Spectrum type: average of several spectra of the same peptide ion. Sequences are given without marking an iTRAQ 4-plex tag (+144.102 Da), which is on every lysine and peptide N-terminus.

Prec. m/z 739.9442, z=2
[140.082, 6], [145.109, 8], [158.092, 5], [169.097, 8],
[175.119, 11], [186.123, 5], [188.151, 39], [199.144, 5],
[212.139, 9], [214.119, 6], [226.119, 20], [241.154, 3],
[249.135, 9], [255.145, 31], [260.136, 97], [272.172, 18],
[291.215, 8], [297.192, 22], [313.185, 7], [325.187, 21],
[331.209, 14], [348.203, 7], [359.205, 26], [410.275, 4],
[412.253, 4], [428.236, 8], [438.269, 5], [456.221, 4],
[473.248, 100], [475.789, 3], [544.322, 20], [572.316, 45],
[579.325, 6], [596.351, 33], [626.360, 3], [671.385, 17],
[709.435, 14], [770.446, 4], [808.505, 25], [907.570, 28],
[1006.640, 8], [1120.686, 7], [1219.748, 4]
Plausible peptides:
1. DVNVVVIPAGVPR (0.99)
Chemical formula: C64[13C]3H115N18[15N]O18; Monoisotopic mass: 1477.8738 Da; Matched intensity: 83%; Protein: Malate dehydrogenase, chloroplastic (At3g47520, Q9SN86); Location: 150-162
Peak annotations: b3+ (473.248) | b1+ (260.136) | b4+ (572.316) | y6+ (596.351) | y2-NH3+ (255.145) | y9+ (907.570) | b2+ (359.205) | y8+ (808.505) | int. PAGV (325.187) | int. PAG (226.119) | a4+ (544.322) | y2+ (272.172) | b5+ (671.385) | a2+ (331.209) | y7+ (709.435) | y1+ (175.119) | intact tag (145.109) | int. PA (169.097) | y10+ (1006.640) | int. VNV (313.185) | y11+ (1120.686) | y6-NH3+ (579.325) | int. VN (214.119) | y1-NH3+ (158.092) | int. VV (199.144) | int. VN-CO (186.123) | b6+ (770.446) | b3-NH3+ (456.221) | int. VNVV (412.253) | y12+ (1219.748)

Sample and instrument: Organism of origin: Arabidopsis thaliana. Ion dissociation was performed by HCD.